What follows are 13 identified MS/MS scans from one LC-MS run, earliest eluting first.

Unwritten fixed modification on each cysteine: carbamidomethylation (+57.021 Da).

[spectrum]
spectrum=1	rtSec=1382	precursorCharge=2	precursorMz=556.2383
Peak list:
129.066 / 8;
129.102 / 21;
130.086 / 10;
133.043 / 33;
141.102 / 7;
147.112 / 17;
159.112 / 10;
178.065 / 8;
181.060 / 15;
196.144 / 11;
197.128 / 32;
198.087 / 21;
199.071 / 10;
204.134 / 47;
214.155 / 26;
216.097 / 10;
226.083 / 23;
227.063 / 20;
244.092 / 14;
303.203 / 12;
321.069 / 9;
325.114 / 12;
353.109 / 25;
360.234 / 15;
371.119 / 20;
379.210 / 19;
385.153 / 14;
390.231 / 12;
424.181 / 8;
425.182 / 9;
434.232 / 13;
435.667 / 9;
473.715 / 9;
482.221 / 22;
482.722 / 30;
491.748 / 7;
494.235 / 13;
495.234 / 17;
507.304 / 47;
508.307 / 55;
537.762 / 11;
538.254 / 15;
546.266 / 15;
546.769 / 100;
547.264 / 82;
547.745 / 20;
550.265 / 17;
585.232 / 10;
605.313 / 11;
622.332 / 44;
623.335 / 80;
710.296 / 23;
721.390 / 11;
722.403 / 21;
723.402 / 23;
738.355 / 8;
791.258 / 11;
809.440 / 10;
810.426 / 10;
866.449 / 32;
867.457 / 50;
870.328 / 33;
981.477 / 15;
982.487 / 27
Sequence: QLCCCSVGK
Chance of being right: 99%
Matched intensity: 20%
Peak assignments: 129.102 -> y1-H2O, 130.086 -> y1-NH3, 133.043 -> imm C(cam), 147.112 -> y1, 204.134 -> y2, 214.155 -> a2, 303.203 -> y3, 385.153 -> b3-NH3, 390.231 -> y4, 435.667 -> y7++, 550.265 -> y5, 710.296 -> y6, 791.258 -> b6-H2O, 870.328 -> y7

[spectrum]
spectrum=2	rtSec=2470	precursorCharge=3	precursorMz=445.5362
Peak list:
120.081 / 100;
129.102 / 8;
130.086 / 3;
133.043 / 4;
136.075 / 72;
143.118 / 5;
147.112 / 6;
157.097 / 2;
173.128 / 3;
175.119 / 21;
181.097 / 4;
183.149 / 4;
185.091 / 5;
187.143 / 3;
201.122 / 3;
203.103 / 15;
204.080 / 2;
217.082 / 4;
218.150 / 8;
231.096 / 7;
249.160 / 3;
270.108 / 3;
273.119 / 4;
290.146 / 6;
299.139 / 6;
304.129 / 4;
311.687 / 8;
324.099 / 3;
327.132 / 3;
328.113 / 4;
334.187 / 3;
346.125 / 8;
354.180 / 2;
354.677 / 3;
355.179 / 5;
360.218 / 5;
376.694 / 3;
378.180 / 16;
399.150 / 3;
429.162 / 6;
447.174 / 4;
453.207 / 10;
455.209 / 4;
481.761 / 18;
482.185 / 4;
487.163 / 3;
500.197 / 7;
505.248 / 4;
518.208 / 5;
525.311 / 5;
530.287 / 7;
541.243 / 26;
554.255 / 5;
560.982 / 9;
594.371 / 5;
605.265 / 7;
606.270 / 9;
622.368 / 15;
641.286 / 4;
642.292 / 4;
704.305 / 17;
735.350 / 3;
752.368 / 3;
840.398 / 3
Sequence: TEDTALYYCAK
Chance of being right: 99%
Matched intensity: 40%
Peak assignments: 129.102 -> y1-H2O, 130.086 -> y1-NH3, 133.043 -> imm C(cam), 136.075 -> imm Y, 147.112 -> y1, 201.122 -> y2-NH3, 203.103 -> a2, 218.150 -> y2, 231.096 -> b2, 328.113 -> b3-H2O, 346.125 -> b3, 378.180 -> y3, 429.162 -> b4-H2O, 447.174 -> b4, 487.163 -> int YYC, 500.197 -> b5-H2O, 518.208 -> b5, 541.243 -> y4, 704.305 -> y5

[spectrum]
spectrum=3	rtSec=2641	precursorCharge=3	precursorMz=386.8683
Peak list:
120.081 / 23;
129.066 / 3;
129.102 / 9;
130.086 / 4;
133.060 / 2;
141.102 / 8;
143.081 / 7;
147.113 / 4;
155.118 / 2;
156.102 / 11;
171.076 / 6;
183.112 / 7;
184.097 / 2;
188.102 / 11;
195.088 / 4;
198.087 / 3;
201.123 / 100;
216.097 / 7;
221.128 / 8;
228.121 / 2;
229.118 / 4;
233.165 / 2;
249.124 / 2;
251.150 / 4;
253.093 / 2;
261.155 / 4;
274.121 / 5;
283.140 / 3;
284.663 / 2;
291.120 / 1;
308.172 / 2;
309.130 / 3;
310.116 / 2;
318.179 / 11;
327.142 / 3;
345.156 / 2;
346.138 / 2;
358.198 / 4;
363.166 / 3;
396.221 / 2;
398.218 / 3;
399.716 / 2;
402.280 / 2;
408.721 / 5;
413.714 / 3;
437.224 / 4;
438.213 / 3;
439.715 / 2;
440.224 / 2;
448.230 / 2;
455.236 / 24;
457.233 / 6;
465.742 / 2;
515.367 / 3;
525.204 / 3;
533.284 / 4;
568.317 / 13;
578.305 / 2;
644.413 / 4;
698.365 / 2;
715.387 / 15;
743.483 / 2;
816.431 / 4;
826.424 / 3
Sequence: DINTFIHGNK
Chance of being right: 99%
Matched intensity: 75%
Peak assignments: 120.081 -> imm F, 129.102 -> y1-H2O, 130.086 -> y1-NH3, 147.113 -> y1, 188.102 -> int NT-CO, 195.088 -> int HG, 198.087 -> int NT-H2O, 201.123 -> a2, 216.097 -> int NT, 221.128 -> int TF-CO, 228.121 -> y4++, 229.118 -> b2, 249.124 -> int TF, 251.150 -> int IH, 261.155 -> y2, 284.663 -> y5++, 308.172 -> int IHG, 309.130 -> int HGN, 318.179 -> y3, 345.156 -> int NTF-H2O, 358.198 -> y6++, 363.166 -> int NTF, 398.218 -> int FIH, 399.716 -> y7-H2O++, 408.721 -> y7++, 437.224 -> y4-H2O, 438.213 -> y4-NH3, 455.236 -> y4, 457.233 -> y8-NH3++, 465.742 -> y8++, 568.317 -> y5, 698.365 -> y6-NH3, 715.387 -> y6, 816.431 -> y7

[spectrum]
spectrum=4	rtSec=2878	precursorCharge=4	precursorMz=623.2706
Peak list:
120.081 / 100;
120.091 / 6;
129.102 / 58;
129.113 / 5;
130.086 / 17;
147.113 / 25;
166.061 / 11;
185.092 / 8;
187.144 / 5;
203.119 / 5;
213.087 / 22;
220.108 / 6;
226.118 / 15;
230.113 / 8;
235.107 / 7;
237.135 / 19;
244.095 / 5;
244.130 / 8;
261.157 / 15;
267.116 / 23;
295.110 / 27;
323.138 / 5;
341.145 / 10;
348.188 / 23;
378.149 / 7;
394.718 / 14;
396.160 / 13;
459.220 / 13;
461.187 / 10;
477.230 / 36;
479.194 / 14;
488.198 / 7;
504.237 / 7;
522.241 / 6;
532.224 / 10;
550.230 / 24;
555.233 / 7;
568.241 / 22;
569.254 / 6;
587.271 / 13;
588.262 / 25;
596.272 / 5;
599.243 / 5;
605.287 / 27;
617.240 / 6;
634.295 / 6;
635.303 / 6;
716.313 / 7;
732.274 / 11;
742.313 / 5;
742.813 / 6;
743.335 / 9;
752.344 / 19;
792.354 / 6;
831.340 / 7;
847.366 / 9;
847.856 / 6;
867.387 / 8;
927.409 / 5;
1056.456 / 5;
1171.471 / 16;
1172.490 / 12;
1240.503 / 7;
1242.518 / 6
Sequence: M(ox)FTTAPDQVDKEDEDFQESNK
Chance of being right: 99%
Matched intensity: 71%
Peak assignments: 120.081 -> imm F, 129.102 -> y1-H2O, 130.086 -> y1-NH3, 147.113 -> y1, 185.092 -> int PD-CO, 213.087 -> int PD, 230.113 -> y4-H2O++, 244.095 -> int DQ, 244.130 -> y2-NH3, 261.157 -> y2, 267.116 -> a2, 295.110 -> b2, 341.145 -> int PDQ, 348.188 -> y3, 378.149 -> b3-H2O, 396.160 -> b3, 459.220 -> y4-H2O, 477.230 -> y4, 479.194 -> b4-H2O, 488.198 -> int DKED, 550.230 -> b5-H2O, 568.241 -> b5, 587.271 -> y5-H2O, 588.262 -> y5-NH3, 605.287 -> y5, 742.313 -> y12++, 742.813 -> y12++ isotope, 752.344 -> y6, 847.366 -> y14-NH3++, 867.387 -> y7, 1172.490 -> b20++, 1240.503 -> y10

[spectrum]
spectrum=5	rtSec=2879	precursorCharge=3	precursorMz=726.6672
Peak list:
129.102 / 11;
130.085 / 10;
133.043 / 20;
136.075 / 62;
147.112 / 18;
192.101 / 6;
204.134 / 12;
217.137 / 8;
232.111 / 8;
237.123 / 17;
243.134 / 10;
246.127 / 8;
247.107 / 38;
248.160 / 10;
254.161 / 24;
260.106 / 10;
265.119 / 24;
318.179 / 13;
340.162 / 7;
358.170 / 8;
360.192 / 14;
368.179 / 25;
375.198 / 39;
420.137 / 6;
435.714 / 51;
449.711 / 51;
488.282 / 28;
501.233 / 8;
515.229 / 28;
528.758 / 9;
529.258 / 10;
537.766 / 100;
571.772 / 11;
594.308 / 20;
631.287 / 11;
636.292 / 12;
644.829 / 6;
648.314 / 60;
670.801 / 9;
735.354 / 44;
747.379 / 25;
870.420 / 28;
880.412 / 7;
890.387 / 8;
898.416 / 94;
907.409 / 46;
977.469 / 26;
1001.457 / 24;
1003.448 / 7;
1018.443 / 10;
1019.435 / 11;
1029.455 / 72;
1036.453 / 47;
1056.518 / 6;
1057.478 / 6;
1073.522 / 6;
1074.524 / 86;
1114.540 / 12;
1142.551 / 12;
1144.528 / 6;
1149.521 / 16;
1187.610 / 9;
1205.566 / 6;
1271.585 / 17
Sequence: RPHETGGYMLECVCLGNGK
Chance of being right: 99%
Matched intensity: 64%
Peak assignments: 129.102 -> y1-H2O, 130.085 -> y1-NH3, 133.043 -> imm C(cam), 136.075 -> imm Y, 147.112 -> y1, 204.134 -> y2, 232.111 -> int CV-CO, 243.134 -> int LE, 254.161 -> b2, 260.106 -> int CV, 318.179 -> y3, 358.170 -> y4-NH3, 368.179 -> b7++, 375.198 -> y4, 420.137 -> int CVC, 449.711 -> b8++, 488.282 -> y5, 515.229 -> b9++, 571.772 -> b10++, 631.287 -> y6-NH3, 636.292 -> b11++, 648.314 -> y6, 735.354 -> b7, 747.379 -> y7, 870.420 -> a8, 880.412 -> b8-H2O, 890.387 -> y8-NH3, 898.416 -> b8, 907.409 -> y8, 1001.457 -> a9, 1018.443 -> y9-H2O, 1019.435 -> y9-NH3, 1029.455 -> b9, 1036.453 -> y9, 1114.540 -> a10, 1142.551 -> b10, 1271.585 -> b11

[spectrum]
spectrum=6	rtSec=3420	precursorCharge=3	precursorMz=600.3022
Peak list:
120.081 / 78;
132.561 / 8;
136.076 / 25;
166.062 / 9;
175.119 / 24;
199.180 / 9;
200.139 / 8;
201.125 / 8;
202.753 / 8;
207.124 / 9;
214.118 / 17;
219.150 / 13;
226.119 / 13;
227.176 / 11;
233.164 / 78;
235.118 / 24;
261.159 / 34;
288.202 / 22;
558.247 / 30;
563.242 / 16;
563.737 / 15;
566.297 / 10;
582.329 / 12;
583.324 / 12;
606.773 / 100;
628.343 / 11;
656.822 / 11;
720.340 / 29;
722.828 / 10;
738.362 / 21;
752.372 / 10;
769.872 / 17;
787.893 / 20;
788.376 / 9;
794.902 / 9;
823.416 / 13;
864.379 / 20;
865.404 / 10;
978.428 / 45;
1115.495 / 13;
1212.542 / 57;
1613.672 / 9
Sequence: IFVGGIPHNCGETELR
Chance of being right: 99%
Matched intensity: 66%
Peak assignments: 120.081 -> imm F, 175.119 -> y1, 207.124 -> int PH-CO, 214.118 -> int VGG, 233.164 -> a2, 235.118 -> int PH, 261.159 -> b2, 288.202 -> y2, 558.247 -> y9++, 606.773 -> y10++, 720.340 -> y13++, 769.872 -> y14++, 864.379 -> y7, 978.428 -> y8, 1115.495 -> y9, 1212.542 -> y10

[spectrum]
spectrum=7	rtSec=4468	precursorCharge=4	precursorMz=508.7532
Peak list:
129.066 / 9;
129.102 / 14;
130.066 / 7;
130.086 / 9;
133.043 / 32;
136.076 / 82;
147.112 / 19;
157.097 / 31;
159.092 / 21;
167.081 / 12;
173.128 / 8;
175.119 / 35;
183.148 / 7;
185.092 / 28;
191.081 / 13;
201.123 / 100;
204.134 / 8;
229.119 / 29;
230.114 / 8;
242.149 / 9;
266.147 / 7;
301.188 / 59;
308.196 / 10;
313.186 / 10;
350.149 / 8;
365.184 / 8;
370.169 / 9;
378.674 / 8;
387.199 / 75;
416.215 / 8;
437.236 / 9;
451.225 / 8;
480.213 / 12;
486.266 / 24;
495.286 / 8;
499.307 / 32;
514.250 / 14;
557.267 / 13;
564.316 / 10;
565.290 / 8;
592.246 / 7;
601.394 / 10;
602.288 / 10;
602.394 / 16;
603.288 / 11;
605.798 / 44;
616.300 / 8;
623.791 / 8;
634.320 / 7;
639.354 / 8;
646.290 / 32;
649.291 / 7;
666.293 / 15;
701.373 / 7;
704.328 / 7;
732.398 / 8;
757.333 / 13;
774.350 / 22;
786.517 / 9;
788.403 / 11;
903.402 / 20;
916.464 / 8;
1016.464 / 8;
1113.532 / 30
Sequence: IQALSLCSDQQSHLEFR
Chance of being right: 90%
Matched intensity: 14%
Peak assignments: 133.043 -> imm C(cam), 175.119 -> y1, 242.149 -> b2, 313.186 -> b3, 451.225 -> y3, 495.286 -> b5-H2O, 514.250 -> y8-NH3++, 564.316 -> y4, 623.791 -> y10++, 701.373 -> y5, 788.403 -> y6, 916.464 -> y7

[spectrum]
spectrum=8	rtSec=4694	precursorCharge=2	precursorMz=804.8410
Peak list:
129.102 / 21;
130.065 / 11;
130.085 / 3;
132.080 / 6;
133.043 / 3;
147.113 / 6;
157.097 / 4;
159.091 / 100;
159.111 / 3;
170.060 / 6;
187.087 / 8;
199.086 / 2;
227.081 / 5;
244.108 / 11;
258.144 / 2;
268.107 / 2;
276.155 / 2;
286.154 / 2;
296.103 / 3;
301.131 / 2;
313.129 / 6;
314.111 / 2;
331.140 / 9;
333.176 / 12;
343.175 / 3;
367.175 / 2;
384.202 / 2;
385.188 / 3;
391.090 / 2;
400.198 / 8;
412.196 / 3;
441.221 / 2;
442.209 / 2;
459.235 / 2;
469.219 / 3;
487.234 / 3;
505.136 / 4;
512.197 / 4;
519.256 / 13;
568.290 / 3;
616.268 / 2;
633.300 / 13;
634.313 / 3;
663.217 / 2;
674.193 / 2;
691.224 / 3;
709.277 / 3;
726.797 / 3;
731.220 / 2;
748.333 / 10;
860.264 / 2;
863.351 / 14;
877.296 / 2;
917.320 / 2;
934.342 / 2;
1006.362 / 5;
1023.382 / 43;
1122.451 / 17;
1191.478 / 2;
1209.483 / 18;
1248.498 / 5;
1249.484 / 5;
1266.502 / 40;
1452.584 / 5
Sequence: GVWGSVCDDNWGEK
Chance of being right: 99%
Matched intensity: 81%
Peak assignments: 129.102 -> a2, 130.085 -> y1-NH3, 133.043 -> imm C(cam), 147.113 -> y1, 157.097 -> b2, 159.091 -> imm W, 244.108 -> int WG, 258.144 -> y2-H2O, 276.155 -> y2, 286.154 -> int VW, 301.131 -> int NW, 313.129 -> int WGS-H2O, 331.140 -> int WGS, 333.176 -> y3, 343.175 -> b3, 391.090 -> int CDD, 400.198 -> b4, 459.235 -> a5, 469.219 -> b5-H2O, 487.234 -> b5, 505.136 -> int CDDN, 512.197 -> y8++, 519.256 -> y4, 568.290 -> b6-H2O, 616.268 -> y5-NH3, 633.300 -> y5, 726.797 -> y12++, 863.351 -> y7, 1006.362 -> y8-NH3, 1023.382 -> y8, 1122.451 -> y9, 1191.478 -> y10-H2O, 1209.483 -> y10, 1248.498 -> y11-H2O, 1249.484 -> y11-NH3, 1266.502 -> y11, 1452.584 -> y12

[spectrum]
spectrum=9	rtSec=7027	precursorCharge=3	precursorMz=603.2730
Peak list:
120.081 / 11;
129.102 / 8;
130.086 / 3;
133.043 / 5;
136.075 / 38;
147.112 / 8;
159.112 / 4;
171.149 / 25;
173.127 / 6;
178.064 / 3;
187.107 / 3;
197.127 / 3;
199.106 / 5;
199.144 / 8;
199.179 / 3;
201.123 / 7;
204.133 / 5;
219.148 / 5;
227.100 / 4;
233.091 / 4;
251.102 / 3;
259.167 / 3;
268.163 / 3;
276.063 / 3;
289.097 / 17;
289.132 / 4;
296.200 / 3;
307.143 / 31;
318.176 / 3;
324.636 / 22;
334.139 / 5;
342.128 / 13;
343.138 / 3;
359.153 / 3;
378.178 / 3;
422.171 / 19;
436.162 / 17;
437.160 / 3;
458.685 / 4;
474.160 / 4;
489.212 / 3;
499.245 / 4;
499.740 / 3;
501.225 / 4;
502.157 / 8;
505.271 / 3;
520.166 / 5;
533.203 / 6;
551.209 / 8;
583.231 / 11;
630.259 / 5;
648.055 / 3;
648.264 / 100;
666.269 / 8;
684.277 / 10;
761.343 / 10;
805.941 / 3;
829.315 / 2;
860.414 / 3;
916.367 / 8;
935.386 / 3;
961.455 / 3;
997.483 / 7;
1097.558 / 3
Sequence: CQFFTYSLLPEDCK
Chance of being right: 99%
Matched intensity: 74%
Peak assignments: 120.081 -> imm F, 129.102 -> y1-H2O, 130.086 -> y1-NH3, 133.043 -> a1, 136.075 -> imm Y, 147.112 -> y1, 173.127 -> int SL-CO, 199.106 -> int PE-CO, 201.123 -> int SL, 227.100 -> int PE, 233.091 -> int YS-H2O, 251.102 -> int YS, 276.063 -> int DC, 289.097 -> b2, 289.132 -> y2-H2O, 307.143 -> y2, 324.636 -> y5++, 342.128 -> int PED, 422.171 -> y3, 436.162 -> b3, 502.157 -> int PEDC, 533.203 -> y4-H2O, 551.209 -> y4, 583.231 -> b4, 630.259 -> y5-H2O, 648.264 -> y5, 666.269 -> b5-H2O, 684.277 -> b5, 761.343 -> y6, 916.367 -> b7-H2O, 961.455 -> y8

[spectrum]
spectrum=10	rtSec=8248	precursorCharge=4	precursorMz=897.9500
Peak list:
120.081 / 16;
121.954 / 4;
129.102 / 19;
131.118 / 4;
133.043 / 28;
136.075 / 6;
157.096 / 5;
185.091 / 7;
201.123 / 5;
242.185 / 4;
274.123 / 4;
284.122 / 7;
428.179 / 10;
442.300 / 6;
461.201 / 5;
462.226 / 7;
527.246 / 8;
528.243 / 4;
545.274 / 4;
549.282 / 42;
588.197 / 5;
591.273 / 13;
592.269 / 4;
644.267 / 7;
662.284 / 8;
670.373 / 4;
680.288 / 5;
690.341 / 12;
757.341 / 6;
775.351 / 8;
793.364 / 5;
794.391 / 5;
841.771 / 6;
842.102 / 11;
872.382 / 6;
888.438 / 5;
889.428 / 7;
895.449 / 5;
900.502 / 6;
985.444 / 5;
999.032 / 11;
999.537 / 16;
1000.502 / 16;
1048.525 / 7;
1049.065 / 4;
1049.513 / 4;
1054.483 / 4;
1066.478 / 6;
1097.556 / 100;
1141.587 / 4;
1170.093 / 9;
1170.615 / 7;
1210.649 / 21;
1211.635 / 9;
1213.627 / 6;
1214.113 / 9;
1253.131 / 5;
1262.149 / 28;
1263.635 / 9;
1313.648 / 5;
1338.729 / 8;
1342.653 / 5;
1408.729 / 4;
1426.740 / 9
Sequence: ETTFNSLLCPSGGEVSEELSLKLPPNVVEESAR
Chance of being right: 90%
Matched intensity: 72%
Peak assignments: 120.081 -> imm F, 133.043 -> imm C(cam), 157.096 -> int PS-CO, 185.091 -> int PS, 201.123 -> int SL, 242.185 -> int LK, 274.123 -> int LC, 428.179 -> int PSGGE, 442.300 -> int LSLK, 461.201 -> b4-H2O, 462.226 -> y4, 527.246 -> int PSGGEV, 549.282 -> y10++, 591.273 -> y5, 662.284 -> b6-H2O, 680.288 -> b6, 690.341 -> y6, 775.351 -> b7-H2O, 793.364 -> b7, 841.771 -> y24+++, 842.102 -> y24+++ isotope, 888.438 -> b8-H2O, 889.428 -> b8-NH3, 999.032 -> y18++, 999.537 -> y18++ isotope, 1000.502 -> y9, 1066.478 -> b9, 1097.556 -> y10, 1141.587 -> y21++, 1170.093 -> y22++, 1210.649 -> y11, 1213.627 -> y23++, 1253.131 -> y24-H2O++, 1262.149 -> y24++, 1338.729 -> y12

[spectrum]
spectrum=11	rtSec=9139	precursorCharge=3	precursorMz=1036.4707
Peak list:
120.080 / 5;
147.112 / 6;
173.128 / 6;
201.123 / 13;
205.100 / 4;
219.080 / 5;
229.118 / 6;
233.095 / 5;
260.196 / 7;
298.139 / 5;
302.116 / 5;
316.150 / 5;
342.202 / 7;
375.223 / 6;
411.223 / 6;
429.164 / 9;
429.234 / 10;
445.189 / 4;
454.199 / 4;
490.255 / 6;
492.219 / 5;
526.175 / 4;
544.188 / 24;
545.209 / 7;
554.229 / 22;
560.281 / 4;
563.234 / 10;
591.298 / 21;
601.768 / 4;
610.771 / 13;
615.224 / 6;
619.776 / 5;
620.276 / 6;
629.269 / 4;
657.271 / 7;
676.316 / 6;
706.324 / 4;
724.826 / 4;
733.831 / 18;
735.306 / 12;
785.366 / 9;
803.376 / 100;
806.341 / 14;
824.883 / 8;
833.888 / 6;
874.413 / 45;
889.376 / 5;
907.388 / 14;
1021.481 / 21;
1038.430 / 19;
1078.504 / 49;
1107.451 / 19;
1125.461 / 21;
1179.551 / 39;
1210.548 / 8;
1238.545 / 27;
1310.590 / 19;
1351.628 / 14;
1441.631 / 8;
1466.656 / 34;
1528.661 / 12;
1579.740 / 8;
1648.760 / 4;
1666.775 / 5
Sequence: YRGDQDATMSILDISMMTGFAPDTDDLK
Chance of being right: 99%
Matched intensity: 95%
Peak assignments: 120.080 -> imm F, 147.112 -> y1, 173.128 -> int SI-CO, 201.123 -> int SI, 205.100 -> int TM-CO, 219.080 -> int MS, 229.118 -> int LD, 233.095 -> int TM, 260.196 -> y2, 298.139 -> int DIS-H2O, 316.150 -> int DIS, 342.202 -> int ILD, 375.223 -> y3, 429.164 -> int PDTD, 429.234 -> int SILD, 445.189 -> b8-H2O++, 454.199 -> b8++, 490.255 -> y4, 492.219 -> b4, 544.188 -> int PDTDD, 554.229 -> b10-H2O++, 563.234 -> b10++, 591.298 -> y5, 610.771 -> b11-H2O++, 619.776 -> b11++, 620.276 -> b5, 657.271 -> int PDTDDL, 676.316 -> b12++, 706.324 -> y6, 724.826 -> b13-H2O++, 733.831 -> b13++, 735.306 -> b6, 785.366 -> y7-H2O, 803.376 -> y7, 806.341 -> b7, 824.883 -> b15-H2O++, 833.888 -> b15++, 874.413 -> y8, 889.376 -> b8-H2O, 907.388 -> b8, 1021.481 -> y9, 1038.430 -> b9, 1078.504 -> y10, 1107.451 -> b10-H2O, 1125.461 -> b10, 1179.551 -> y11, 1210.548 -> a11, 1238.545 -> b11, 1310.590 -> y12, 1351.628 -> b12, 1441.631 -> y13, 1466.656 -> b13, 1528.661 -> y14, 1579.740 -> b14, 1648.760 -> b15-H2O, 1666.775 -> b15

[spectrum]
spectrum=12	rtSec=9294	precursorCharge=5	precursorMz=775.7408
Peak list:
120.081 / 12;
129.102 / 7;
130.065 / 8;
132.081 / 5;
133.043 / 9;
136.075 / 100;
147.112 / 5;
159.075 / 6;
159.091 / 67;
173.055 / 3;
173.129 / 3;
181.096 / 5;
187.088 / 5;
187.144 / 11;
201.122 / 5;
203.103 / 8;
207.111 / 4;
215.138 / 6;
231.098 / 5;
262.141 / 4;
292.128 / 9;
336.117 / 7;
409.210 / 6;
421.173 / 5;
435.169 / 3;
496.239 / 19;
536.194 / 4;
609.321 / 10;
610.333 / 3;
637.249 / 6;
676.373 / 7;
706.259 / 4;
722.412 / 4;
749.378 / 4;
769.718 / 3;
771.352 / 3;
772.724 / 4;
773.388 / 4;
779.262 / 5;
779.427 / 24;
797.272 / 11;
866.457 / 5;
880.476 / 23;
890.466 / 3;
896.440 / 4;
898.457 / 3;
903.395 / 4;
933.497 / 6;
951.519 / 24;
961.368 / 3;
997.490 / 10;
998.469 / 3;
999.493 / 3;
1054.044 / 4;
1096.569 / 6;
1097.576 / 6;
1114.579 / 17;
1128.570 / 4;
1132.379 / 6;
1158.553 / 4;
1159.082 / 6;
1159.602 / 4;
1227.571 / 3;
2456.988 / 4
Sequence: YQEDTCYGDAGSAFAVHDLEEDTWYATGILSFDK
Chance of being right: 90%
Matched intensity: 73%
Peak assignments: 120.081 -> imm F, 129.102 -> y1-H2O, 133.043 -> imm C(cam), 136.075 -> imm Y, 147.112 -> y1, 159.075 -> int SA, 159.091 -> imm W, 173.055 -> int GD, 173.129 -> int LS-CO, 201.122 -> int LS, 262.141 -> y2, 292.128 -> b2, 336.117 -> int YGD, 409.210 -> y3, 421.173 -> b3, 496.239 -> y4, 536.194 -> b4, 609.321 -> y5, 637.249 -> b5, 722.412 -> y6, 779.262 -> b6-H2O, 779.427 -> y7, 797.272 -> b6, 880.476 -> y8, 933.497 -> y9-H2O, 951.519 -> y9, 1096.569 -> y10-H2O, 1097.576 -> y10-H2O isotope, 1114.579 -> y10, 1132.379 -> b9, 2456.988 -> b22-NH3

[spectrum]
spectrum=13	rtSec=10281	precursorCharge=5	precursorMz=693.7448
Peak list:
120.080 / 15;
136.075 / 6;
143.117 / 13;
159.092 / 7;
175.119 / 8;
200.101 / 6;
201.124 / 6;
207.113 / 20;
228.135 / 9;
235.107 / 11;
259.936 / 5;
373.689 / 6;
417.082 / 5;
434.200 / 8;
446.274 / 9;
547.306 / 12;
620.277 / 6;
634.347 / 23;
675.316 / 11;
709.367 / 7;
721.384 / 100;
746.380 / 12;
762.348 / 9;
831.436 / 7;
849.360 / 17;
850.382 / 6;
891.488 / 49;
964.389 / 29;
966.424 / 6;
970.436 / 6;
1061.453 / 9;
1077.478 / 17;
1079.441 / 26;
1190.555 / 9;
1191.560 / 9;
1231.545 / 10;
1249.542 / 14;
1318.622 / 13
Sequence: SFAAGIQALGGTNINDAMLMAVQLLDSSNQEER
Chance of being right: 90%
Matched intensity: 38%
Peak assignments: 120.080 -> imm F, 175.119 -> y1, 200.101 -> int AAG, 207.113 -> a2, 228.135 -> int LGG, 235.107 -> b2, 434.200 -> b5, 675.316 -> y5, 746.380 -> b8, 762.348 -> y6, 849.360 -> y7, 964.389 -> y8, 1077.478 -> y9, 1190.555 -> y10, 1191.560 -> y10 isotope, 1318.622 -> y11

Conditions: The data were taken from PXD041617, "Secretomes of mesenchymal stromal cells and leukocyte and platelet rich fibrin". The sample was taken from Homo sapiens. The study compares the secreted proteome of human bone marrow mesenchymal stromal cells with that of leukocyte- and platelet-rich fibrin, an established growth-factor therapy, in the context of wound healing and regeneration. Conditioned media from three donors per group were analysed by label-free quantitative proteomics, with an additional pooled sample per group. Sample details: material: L-PRF conditioned medium; extract: conditioned medium, 3 kDa ultrafiltration. enzyme=trypsin. Mass spectrometer LTQ Orbitrap Elite, fragmentation HCD.